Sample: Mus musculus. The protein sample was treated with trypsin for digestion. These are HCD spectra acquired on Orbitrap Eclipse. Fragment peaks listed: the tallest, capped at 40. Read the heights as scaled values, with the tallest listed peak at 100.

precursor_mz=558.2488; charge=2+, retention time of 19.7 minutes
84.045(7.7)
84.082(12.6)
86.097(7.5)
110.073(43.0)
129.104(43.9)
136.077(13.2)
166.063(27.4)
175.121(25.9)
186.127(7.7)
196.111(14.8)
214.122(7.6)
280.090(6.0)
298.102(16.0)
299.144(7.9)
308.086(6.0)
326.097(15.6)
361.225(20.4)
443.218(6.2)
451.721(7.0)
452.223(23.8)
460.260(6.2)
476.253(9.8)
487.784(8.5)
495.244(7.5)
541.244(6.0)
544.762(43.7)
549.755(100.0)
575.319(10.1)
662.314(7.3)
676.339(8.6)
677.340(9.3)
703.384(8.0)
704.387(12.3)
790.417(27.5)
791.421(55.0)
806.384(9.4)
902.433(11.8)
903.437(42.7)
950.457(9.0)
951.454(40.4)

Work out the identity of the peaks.
175.121 [y1 +R], 361.225 [y3 +SV], 476.253 [y4 +D], 575.319 [y5 +V], 703.384 [y6 +Q], 790.417 [y7 +S], 950.457 [y8 +C[+57.0215]], 166.063 [b1 +[+27.9949]-H], 326.097 [b2 +C[+57.0215]], 308.086 [b2-H2O], 298.102 [a2], 84.045 [immonium Q-NH3], 110.073 [immonium H]

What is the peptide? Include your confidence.
[+27.9949]-HC[+57.0215]SQVDSVR 90%

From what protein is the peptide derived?
Src substrate cortactin (Cttn, Q60598), residues 111 to 119.